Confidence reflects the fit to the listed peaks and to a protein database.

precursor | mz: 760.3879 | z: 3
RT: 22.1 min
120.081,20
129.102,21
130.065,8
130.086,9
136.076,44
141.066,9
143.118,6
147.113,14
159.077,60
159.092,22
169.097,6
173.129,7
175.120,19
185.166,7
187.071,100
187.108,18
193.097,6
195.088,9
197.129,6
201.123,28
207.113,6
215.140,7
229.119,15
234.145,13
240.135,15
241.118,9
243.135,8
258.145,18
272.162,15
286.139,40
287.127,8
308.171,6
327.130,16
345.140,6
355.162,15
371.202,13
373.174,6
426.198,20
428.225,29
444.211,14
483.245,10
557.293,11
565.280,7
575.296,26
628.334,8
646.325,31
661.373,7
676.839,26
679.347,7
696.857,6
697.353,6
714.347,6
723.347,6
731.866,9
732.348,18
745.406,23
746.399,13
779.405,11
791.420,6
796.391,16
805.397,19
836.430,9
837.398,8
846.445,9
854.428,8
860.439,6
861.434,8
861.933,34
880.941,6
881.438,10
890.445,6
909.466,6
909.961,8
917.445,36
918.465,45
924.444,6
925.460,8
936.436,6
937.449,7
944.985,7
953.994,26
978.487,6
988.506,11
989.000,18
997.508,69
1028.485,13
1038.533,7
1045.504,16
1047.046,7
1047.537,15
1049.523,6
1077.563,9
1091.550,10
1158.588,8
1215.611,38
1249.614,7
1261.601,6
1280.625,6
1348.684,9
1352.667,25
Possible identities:
1. DAVSALLEQHGLQGDVAFGHSK [confident, 99%]
Molecular formula: C99H155N29O33; Mass error: +3.4 ppm; Bonds covered: 19 of 21; From protein: Unconventional myosin-Ig (Myo1g, Q5SUA5); Location: 675-696; Taxon: Mus musculus; Observed mass: 2278.142 Da
Ions assigned: 187.07 = b(2); 997.51 = y(19) 2+; 159.08 = a(2); 918.47 = y(17) 2+; 286.14 = b(3); 1215.61 = y(12); 917.45 = y(9); 861.93 = y(16) 2+; 646.33 = y(6); 428.23 = y(4); 953.99 = y(18) 2+; 575.30 = y(5); 676.84 = y(13) 2+; 1352.67 = y(13); 745.41 = y(7); 129.10 = y(1)-H2O; 426.20 = b(5)-H2O; 120.08 = Imm-F; 805.40 = y(15) 2+; 989.00 = y(19)-NH3 2+; 732.35 = y(14)-NH3 2+; 187.11 = int VS; 258.15 = a(3); 1045.50 = y(10); 796.39 = y(15)-H2O 2+; 272.16 = int SAL; 355.16 = b(4)-H2O; 444.21 = b(5); 147.11 = y(1); 371.20 = y(3); 234.15 = y(2); 1028.49 = y(10)-NH3; 988.51 = y(19)-H2O 2+; 557.29 = b(6); 195.09 = int HG; 130.09 = y(1)-NH3; 731.87 = y(14)-H2O 2+; 243.14 = int LE; 1158.59 = y(11); 909.96 = y(17)-NH3 2+; 1038.53 = y(20)-NH3 2+; 215.14 = int LE-CO; 944.99 = y(18)-H2O 2+; 1047.05 = y(20) 2+; 169.10 = int VS-H2O; 860.44 = y(8); 308.17 = int HGL; 909.47 = b(9)-H2O; 373.17 = b(4)

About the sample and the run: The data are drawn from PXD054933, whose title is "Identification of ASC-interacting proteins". organism=Mus musculus. BMDMs primed with LPS (500 ng/mL, 4 h) then ATP (5 mM, 20 min); lysates immunoprecipitated with anti-ASC antibody; LC-MS/MS on Q Exactive HF. The enzyme used for digestion was trypsin. Precursors were fragmented using HCD; instrument: Q Exactive HF.